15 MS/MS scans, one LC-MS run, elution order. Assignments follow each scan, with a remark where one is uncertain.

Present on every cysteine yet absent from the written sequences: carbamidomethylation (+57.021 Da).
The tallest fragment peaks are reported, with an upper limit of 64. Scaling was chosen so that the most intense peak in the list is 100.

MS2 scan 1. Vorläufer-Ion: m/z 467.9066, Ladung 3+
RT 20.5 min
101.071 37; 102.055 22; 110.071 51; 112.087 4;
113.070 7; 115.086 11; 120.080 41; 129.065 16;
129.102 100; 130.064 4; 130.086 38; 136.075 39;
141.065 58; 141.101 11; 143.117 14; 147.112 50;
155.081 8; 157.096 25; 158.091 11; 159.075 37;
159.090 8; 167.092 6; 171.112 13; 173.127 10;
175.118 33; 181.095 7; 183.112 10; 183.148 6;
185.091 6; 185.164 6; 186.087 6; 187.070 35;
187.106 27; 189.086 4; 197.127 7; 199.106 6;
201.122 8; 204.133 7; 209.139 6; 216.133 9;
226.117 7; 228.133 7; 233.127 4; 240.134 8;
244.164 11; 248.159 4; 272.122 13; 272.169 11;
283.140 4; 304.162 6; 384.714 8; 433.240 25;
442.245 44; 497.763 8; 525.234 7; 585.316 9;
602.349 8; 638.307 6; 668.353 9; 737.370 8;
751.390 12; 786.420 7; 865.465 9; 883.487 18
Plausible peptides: no reliable match

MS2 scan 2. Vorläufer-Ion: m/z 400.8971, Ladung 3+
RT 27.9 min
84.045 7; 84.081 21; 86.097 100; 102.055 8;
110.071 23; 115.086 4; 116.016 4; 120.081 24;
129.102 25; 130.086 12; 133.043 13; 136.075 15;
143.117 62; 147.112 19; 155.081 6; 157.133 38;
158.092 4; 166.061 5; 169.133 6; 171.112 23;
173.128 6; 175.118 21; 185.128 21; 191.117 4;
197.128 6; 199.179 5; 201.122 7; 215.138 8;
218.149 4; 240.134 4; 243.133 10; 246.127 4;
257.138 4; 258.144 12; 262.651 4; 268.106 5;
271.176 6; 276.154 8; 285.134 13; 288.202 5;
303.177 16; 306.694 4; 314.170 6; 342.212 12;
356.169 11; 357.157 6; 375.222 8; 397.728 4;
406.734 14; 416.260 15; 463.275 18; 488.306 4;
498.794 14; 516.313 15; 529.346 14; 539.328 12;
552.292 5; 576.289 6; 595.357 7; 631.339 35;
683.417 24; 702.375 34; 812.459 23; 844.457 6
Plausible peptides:
#1 AVSSPFPVQIR 80%
What each peak is:
immonium Q-NH3 84.045
immonium L/I 86.097
immonium F 120.081
a2 143.117
y1-NH3 158.092
b2 171.112
y1 175.118
b3-H2O 240.134
b3 258.144
y2-NH3 271.176
y2 288.202
y5++ 306.694
y3 416.260
y5-NH3 595.357
Probable co-eluting peptide: AFHPVCIVEK (3+, m/z 400.55): y1 147.112, y2 276.154, b3 356.169, y3 375.222, y4 488.306, b5 552.292, y7 844.457

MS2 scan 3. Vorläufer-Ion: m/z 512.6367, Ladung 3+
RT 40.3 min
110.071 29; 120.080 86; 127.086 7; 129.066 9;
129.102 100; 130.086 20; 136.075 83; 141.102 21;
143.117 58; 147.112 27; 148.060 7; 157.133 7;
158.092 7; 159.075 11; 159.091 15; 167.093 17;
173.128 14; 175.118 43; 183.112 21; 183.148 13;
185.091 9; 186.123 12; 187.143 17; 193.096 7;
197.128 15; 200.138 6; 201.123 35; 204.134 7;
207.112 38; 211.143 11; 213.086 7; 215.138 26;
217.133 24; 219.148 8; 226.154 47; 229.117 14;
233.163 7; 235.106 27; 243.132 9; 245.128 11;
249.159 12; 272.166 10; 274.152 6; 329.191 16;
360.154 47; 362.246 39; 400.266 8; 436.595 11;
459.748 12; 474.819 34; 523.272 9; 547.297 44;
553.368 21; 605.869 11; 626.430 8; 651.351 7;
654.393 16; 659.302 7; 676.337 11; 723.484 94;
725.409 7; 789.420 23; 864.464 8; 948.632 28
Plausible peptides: not identified

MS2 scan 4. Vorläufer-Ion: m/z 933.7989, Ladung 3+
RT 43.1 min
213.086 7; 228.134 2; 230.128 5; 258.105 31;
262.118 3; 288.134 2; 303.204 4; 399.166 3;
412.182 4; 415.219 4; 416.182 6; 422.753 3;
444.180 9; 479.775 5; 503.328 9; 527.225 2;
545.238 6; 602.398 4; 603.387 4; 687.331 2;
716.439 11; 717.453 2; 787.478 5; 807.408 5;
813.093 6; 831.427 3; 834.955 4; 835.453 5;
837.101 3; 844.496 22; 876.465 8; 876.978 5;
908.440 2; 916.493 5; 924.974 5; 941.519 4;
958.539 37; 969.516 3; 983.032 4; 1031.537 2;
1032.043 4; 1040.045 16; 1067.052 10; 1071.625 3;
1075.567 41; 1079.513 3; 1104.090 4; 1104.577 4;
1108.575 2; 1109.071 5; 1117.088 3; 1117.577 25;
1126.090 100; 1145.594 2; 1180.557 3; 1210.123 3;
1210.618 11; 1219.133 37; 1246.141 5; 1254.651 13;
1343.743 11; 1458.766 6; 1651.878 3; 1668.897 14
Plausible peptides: not identified

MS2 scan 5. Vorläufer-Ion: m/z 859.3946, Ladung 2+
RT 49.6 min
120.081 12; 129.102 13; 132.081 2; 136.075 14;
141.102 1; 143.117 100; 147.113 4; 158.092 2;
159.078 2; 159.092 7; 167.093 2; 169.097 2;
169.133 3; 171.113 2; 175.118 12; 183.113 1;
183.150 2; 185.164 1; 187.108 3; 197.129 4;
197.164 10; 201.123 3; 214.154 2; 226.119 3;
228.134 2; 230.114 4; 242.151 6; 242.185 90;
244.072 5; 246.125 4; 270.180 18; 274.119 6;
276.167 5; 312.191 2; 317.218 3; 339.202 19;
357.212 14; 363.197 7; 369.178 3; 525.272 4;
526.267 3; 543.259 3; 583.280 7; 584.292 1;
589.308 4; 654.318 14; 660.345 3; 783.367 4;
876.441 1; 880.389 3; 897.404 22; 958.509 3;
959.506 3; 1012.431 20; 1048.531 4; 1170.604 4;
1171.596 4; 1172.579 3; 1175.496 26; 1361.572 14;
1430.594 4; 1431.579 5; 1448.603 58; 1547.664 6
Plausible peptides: unknown

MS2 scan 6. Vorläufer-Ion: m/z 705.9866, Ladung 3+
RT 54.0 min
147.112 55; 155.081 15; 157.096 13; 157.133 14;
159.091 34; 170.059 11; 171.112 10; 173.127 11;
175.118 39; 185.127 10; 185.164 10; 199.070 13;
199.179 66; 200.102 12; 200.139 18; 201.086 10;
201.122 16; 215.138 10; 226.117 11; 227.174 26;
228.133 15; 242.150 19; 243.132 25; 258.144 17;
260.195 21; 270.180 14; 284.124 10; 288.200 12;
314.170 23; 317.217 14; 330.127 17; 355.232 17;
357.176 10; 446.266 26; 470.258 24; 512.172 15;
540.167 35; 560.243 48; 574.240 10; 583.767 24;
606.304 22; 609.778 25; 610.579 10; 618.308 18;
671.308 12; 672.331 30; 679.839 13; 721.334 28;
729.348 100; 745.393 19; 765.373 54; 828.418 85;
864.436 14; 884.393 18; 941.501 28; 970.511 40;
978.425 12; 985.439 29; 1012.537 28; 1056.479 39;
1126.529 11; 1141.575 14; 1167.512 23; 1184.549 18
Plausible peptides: no peptide assigned

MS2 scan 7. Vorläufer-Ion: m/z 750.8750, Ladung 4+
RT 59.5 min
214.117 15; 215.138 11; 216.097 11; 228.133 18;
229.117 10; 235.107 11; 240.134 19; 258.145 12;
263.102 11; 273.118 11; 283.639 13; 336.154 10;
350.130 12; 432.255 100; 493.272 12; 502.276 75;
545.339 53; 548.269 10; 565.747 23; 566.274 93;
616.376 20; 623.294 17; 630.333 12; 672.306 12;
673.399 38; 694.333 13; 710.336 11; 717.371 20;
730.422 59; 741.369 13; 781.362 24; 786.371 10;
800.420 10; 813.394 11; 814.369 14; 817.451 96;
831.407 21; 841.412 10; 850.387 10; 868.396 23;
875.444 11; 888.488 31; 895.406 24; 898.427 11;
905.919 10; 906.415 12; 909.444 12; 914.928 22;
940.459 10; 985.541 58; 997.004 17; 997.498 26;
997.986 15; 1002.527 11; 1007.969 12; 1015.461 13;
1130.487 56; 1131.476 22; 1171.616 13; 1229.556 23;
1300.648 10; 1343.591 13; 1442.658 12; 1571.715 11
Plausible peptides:
#1 LAWHDSGTFDVNVEKEWPASGGAIGSIR as its M+1 isotope 90%
What each peak is:
int. VN 214.117
int. ASG 216.097
int. VE 229.117
int. FD-CO 235.107
int. EK-H2O 240.134
int. EK 258.145
int. FD 263.102
int. ASGG 273.118
y4 432.255
y11++ 493.272
y5 545.339
b10++ 565.747
y6 616.376
b5 623.294
b12++ 672.306
y7 673.399
y8 730.422
y9-NH3 800.420
y9 817.451
y24+++ 831.407
b15-H2O++ 841.412
b8-H2O 850.387
b8 868.396
y10 888.488
b16-H2O++ 905.919
b16-NH3++ 906.415
b16++ 914.928
y11 985.541
b17++ 1007.969
b9 1015.461
b10 1130.487
y12 1171.616
b11 1229.556
y13 1300.648
b12 1343.591
b13 1442.658
b14 1571.715

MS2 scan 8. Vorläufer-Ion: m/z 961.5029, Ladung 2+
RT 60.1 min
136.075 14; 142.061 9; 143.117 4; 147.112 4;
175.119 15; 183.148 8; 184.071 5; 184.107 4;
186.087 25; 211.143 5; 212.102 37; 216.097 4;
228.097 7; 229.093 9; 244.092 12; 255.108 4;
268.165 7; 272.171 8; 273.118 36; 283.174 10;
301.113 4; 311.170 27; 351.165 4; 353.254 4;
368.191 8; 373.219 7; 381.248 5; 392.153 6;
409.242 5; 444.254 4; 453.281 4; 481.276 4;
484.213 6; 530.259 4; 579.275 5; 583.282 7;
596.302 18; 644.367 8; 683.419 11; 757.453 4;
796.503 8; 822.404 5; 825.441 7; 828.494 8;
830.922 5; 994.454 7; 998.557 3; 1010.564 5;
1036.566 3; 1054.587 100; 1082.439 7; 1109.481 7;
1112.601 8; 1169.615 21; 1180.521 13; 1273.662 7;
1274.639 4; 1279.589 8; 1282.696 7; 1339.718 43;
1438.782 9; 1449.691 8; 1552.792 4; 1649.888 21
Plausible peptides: unknown

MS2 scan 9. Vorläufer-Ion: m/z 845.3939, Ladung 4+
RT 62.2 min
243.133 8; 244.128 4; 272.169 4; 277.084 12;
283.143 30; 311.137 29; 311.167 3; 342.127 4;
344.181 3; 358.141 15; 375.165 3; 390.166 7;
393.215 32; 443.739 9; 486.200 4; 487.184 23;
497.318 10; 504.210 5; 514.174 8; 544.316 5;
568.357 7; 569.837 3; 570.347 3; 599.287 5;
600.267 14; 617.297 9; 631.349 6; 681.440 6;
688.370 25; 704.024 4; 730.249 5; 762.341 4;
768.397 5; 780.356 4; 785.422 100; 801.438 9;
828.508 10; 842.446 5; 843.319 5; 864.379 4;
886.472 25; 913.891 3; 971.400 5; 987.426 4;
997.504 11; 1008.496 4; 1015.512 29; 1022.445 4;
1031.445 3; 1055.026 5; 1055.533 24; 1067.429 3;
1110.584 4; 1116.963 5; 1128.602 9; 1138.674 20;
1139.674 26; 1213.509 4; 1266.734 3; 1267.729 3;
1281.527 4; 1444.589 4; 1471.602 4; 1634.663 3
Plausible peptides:
#1 QVM[Oxidation]ELYTEDGM[Oxidation]DRPFFCVIETPGSGNVVR 90%
What each peak is:
int. EL 243.133
int. M[Oxidation]E 277.084
b3-CH4SO 311.167
int. IET 344.181
b3-NH3 358.141
b3 375.165
int. M[Oxidation]EL 390.166
y8++ 393.215
y9++ 443.739
b4-H2O 486.200
b4-NH3 487.184
b4 504.210
y5 544.316
b5-H2O 599.287
b5-NH3 600.267
b5 617.297
y6 631.349
y7 688.370
b6-H2O 762.341
y8-NH3 768.397
b6 780.356
y8 785.422
b7-NH3 864.379
y9 886.472
b15-H2O++ 913.891
b16-H2O++ 987.426
y10-H2O 997.504
y10 1015.512
b17-H2O++ 1067.429
y11-H2O 1110.584
b18-H2O++ 1116.963
y11 1128.602
Probable co-eluting peptide: YFIPEDGDSELQPNVFLAPKPR (3+, m/z 844.77): y2 272.169, b2 311.137, y4 497.318, y5 568.357, y6 681.440, y7 828.508, y10 1138.674, y11 1266.734

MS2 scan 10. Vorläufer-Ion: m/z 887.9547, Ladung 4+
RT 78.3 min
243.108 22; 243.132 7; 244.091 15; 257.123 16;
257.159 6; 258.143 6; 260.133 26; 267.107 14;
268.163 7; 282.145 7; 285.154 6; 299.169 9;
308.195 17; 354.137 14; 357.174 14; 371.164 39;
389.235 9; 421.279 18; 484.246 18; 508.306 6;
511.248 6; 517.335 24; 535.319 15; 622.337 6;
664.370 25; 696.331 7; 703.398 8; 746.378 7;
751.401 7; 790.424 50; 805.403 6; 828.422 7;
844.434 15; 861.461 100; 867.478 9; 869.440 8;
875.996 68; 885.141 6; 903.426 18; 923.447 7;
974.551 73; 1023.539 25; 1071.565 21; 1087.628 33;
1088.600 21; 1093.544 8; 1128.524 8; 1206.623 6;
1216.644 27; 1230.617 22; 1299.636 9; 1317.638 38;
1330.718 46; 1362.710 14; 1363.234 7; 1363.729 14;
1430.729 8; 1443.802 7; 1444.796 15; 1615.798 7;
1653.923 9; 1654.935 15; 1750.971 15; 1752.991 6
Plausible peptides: unassigned

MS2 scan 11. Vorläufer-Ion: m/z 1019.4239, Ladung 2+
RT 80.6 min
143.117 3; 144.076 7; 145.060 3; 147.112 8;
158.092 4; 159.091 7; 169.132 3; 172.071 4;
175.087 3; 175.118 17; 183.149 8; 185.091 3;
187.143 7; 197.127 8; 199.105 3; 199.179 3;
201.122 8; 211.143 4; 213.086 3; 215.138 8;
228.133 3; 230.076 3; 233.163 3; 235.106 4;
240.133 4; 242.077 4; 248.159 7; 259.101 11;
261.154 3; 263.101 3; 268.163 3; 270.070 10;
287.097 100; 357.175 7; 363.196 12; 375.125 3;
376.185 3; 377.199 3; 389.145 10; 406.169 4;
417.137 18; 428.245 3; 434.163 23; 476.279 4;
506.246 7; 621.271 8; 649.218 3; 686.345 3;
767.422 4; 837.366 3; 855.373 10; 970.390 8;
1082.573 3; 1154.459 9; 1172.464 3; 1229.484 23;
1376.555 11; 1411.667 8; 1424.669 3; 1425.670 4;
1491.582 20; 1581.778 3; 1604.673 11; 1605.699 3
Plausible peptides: unknown

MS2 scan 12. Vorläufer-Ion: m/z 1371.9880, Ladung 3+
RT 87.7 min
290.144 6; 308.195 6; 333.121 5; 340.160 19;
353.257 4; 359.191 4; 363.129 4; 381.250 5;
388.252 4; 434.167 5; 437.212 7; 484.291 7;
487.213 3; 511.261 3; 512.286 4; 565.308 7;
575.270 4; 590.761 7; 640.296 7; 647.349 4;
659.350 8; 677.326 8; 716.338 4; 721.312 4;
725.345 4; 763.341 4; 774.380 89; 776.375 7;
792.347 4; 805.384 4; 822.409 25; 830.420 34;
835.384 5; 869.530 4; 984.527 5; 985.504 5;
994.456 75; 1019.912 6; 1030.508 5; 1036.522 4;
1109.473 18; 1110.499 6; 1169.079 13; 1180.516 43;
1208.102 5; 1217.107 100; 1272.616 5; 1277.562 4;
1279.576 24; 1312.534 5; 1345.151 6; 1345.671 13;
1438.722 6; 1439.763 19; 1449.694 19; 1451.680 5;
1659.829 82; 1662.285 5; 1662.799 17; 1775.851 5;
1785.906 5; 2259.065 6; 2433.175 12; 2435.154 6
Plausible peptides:
#1 TSVATNM[Oxidation]AFEDELGAQPPLGFFDPLGLVADGDQEKFDR 90%
What each peak is:
y2 290.144
int. PPL 308.195
int. NM[Oxidation]A 333.121
b4 359.191
int. TNM[Oxidation] 363.129
int. PLGL 381.250
int. ATNM[Oxidation] 434.167
y3 437.212
int. PPLGF 512.286
y4 565.308
y10++ 590.761
y11++ 640.296
int. PPLGFF 659.350
y5-NH3 677.326
y13-H2O++ 716.338
b7 721.312
y13++ 725.345
b8 792.347
y6-NH3 805.384
y6 822.409
y15++ 830.420
y8 994.456
y9 1109.473
y10 1180.516
y22-H2O++ 1208.102
y22++ 1217.107
y23-NH3++ 1272.616
y11 1279.576
b12 1312.534
y25++ 1345.151
y13 1449.694
y15 1659.829
y22 2433.175

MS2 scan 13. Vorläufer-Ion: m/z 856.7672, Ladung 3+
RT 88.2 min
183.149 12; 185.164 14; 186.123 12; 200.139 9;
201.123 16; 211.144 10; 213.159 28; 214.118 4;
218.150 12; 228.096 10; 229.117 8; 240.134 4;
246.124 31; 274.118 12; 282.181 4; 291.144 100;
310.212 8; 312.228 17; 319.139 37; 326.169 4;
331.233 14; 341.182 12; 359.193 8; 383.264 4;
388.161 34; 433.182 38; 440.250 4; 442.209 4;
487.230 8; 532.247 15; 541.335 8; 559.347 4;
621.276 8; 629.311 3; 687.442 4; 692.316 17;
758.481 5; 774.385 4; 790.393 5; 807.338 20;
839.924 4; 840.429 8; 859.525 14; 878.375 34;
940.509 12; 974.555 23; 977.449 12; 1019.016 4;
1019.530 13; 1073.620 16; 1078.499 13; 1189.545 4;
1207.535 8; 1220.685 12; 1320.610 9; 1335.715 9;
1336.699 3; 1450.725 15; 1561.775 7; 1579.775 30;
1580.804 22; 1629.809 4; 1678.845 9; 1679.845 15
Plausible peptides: no reliable match

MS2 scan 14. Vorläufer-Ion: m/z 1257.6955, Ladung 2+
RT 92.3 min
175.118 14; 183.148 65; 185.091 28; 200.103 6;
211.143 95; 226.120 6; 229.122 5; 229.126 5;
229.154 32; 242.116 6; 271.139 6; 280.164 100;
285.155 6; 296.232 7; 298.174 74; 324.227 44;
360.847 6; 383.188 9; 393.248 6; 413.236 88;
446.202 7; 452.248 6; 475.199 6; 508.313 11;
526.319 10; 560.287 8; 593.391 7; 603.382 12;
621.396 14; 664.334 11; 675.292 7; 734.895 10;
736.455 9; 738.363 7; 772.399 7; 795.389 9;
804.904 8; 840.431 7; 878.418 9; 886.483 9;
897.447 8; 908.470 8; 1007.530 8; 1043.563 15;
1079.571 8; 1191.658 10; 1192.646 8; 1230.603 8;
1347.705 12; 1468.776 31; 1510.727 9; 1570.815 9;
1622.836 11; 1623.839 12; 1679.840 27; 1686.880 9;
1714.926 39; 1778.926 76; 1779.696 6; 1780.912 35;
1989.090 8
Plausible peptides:
#1 AAQM[Oxidation]GILALMVHEQLGVPIIPSLP 85%
#2 AAQMGILALM[Oxidation]VHEQLGVPIIPSLP 5%
The fragments leave the site open.
What each peak is (top candidate):
y2-H2O 211.143
y2 229.154
b3 271.139
y3-H2O 298.174
int. PII 324.227
y4 413.236
int. QM[Oxidation]GI 446.202
b5 475.199
y5-H2O 508.313
y5 526.319
y6-H2O 621.396
y7 736.455
b8 772.399
b16++ 840.431
b23-NH3++ 1191.658
b15 1622.836
b15 iso1 1623.839
b16 1679.840
b17-CH4SO 1714.926
b17 1778.926
b19 1989.090

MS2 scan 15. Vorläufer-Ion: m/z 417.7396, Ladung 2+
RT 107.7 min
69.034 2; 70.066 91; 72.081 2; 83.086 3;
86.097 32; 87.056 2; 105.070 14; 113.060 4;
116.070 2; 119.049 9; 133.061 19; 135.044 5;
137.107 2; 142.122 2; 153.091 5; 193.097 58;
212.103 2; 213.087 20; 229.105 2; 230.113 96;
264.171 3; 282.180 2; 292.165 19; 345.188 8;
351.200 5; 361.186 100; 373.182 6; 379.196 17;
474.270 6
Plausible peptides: not identified

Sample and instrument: Sample organism: Phaeodactylum tricornutum. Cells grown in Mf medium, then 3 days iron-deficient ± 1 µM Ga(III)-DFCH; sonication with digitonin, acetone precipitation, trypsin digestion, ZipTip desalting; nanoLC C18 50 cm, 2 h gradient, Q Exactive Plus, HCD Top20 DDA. Sample details: material: cells. Protein cleavage by trypsin. Analysis was carried out on Q Exactive Plus.